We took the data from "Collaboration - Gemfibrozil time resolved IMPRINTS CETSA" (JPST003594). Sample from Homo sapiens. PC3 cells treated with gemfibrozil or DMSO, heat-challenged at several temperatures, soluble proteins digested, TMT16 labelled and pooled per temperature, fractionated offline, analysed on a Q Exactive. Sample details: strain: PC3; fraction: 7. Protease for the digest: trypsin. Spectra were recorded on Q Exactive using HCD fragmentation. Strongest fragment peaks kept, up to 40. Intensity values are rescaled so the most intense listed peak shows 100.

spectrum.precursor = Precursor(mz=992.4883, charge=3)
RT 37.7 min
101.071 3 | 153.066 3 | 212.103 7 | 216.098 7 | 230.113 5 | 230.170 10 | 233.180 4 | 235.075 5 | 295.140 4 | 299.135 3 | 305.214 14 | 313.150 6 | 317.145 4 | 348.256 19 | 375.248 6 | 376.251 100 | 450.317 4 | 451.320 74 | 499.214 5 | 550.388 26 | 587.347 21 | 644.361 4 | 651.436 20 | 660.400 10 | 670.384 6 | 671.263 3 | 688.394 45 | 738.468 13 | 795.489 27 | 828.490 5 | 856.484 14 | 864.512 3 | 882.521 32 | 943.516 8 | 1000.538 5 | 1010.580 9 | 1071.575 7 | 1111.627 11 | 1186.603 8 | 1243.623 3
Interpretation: (tmtpro)-APNTPASGAN(deam)GDGSM(ox)SQTQSGSTVK(tmtpro) - 0.99
PTMs: a TMTpro tag on the N-terminus, deamidation on N10, oxidation on M15 and a TMTpro tag on K25; Error: -0.1 ppm; Explained intensity: 94%; Bonds covered: 17 of 24; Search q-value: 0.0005; Protein: Protease 1 (P15636); Taxon: Achromobacter lyticus; Observed mass: 2974.443 Da
Labelled peaks: [(101.071, "imm Q"), (212.103, "internal PN"), (216.098, "internal NT"), (230.113, "internal QT"), (235.075, "internal SM(ox)"), (295.140, "internal PNT-H2O"), (299.135, "internal SQT-H2O"), (305.214, "cleaved tag"), (313.150, "internal PNT"), (317.145, "internal SQT"), (348.256, "a1"), (376.251, "b1"), (451.320, "y1"), (499.214, "internal PASGAN(deam)"), (550.388, "y2"), (587.347, "b3"), (651.436, "y3"), (660.400, "a4"), (670.384, "b4-H2O"), (688.394, "b4"), (738.468, "y4"), (795.489, "y5"), (828.490, "a6"), (856.484, "b6"), (864.512, "y6-H2O"), (882.521, "y6"), (943.516, "b7"), (1000.538, "b8"), (1010.580, "y7"), (1071.575, "b9"), (1111.627, "y8"), (1186.603, "b10"), (1243.623, "b11")]